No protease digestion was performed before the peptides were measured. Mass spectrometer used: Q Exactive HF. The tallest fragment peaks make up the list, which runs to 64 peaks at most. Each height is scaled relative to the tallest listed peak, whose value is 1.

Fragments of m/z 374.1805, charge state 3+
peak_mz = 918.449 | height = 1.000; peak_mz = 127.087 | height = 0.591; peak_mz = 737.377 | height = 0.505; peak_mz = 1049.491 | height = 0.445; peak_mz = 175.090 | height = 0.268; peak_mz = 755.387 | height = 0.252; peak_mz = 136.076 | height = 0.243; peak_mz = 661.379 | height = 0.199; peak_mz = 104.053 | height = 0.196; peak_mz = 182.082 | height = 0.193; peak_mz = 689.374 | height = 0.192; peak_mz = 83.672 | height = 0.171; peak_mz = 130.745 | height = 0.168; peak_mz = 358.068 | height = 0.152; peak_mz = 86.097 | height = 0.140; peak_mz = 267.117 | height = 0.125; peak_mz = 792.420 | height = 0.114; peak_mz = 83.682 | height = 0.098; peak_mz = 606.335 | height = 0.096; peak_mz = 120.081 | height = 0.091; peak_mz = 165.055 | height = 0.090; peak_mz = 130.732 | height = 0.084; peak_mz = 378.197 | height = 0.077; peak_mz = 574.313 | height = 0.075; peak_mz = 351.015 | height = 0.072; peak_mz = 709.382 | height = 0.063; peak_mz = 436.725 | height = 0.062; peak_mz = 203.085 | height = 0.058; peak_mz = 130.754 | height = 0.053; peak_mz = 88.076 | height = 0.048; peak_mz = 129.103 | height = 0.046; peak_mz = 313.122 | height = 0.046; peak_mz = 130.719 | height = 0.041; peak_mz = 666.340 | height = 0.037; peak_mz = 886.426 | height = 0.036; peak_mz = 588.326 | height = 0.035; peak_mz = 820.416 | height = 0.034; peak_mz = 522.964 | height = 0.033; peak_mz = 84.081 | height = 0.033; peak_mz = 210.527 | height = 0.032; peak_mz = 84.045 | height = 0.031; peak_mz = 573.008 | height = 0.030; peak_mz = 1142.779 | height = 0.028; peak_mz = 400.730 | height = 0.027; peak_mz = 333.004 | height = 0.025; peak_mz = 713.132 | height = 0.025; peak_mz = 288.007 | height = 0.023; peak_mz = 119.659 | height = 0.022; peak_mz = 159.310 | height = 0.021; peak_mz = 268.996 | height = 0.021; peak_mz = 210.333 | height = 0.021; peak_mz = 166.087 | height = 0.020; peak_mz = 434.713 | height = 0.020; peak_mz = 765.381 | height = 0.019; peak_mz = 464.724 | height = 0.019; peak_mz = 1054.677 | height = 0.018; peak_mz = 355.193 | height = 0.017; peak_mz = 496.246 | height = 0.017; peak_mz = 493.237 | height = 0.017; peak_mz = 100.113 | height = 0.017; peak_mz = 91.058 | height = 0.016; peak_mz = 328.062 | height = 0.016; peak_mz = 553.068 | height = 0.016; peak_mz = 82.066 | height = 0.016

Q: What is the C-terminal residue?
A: Tyrosine, written Y.

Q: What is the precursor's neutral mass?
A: Applying (m/z − 1.00728) × 3 yields 1119.520 Da.

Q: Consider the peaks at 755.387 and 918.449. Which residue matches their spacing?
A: The spacing comes out at 163.062. That corresponds to tyrosine (Y), residue mass 163.063.

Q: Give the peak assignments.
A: 182.082 [y1+], 313.122 [y2+], 755.387 [y6+], 378.197 [y6++], 918.449 [y7+], 1049.491 [y8+], 203.085 [b2+], 737.377 [b6+], 175.090 [a2+], 709.382 [a6+], 84.081 [immonium K-NH3], 104.053 [immonium M], 136.076 [immonium Y]

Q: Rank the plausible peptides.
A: AMYSRKAMY (99%)